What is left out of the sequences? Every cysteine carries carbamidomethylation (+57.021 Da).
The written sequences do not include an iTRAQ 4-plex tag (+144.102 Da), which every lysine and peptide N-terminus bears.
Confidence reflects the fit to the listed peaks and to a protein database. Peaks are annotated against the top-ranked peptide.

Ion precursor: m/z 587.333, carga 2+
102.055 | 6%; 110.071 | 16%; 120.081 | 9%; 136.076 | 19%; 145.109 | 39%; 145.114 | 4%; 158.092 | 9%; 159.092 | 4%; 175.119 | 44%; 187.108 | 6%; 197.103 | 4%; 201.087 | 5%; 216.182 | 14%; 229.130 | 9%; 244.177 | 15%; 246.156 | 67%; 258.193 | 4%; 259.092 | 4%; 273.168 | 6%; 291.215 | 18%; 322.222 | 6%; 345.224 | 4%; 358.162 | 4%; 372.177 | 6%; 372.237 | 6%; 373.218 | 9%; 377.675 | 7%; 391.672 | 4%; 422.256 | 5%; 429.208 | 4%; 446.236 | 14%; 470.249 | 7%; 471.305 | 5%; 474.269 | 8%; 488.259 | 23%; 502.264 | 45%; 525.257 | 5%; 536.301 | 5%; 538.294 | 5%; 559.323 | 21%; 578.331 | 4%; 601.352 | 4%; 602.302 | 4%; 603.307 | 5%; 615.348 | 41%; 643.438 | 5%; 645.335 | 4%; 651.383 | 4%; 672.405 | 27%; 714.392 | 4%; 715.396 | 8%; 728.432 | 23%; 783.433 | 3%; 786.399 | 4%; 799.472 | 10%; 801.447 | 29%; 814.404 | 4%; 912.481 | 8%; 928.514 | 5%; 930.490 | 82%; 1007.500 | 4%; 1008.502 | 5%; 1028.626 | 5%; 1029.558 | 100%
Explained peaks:
102.055  imm E
145.109  tag ion
158.092  y1-NH3
175.119  y1
201.087  int. AE
216.182  a1
229.130  y2-NH3
244.177  b1
246.156  y2
259.092  int. EE
345.224  a2
372.177  int. EEL
373.218  b2
429.208  y4-NH3
446.236  y4
474.269  a3
502.264  b3
559.323  y5
578.331  prec-H2O++
615.348  b4
672.405  y6
728.432  b5
783.433  y7-H2O
799.472  b6
801.447  y7
912.481  y8-H2O
928.514  b7
930.490  y8
Assignment: VEELLAEAR, 99%
Elemental formula: C48[13C]3H88N13[15N]O17
Share of listed intensity explained: 63%
Backbone bonds with an ion: 8 of 8
Source protein: Galactokinase (Galk1, Q9R0N0)
Residues: 9-17
Measured neutral mass: 1172.651 Da

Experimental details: Origin (species): Mus musculus. Sample conditions: material: sperm; itraq mix: Cmtm4 knockout and wild type. Digest: trypsin. Instrument: Q Exactive.